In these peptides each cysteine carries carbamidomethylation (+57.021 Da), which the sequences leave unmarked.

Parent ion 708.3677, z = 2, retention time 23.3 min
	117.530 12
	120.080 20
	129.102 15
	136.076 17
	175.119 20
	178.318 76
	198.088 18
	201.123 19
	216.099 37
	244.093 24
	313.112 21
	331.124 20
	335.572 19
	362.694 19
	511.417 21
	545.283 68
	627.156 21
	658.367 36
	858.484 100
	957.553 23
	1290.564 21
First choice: QDSQVSILPSWR - confident, 99%
Modifications: none
Formula: C62H98N18O20
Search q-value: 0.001
Ion assignments: 175.119 = y1, 545.283 = y4, 658.367 = y5, 858.484 = y7, 957.553 = y8, 244.093 = b2, 331.124 = b3, 313.112 = b3-H2O, 216.099 = a2, 201.123 = SI internal

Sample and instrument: Sample organism: Xenopus laevis. Sample details: material: egg extract replicating chromatin; fraction: band 04. Proteolytic enzyme: trypsin. Mass spectrometer: Orbitrap Fusion Lumos.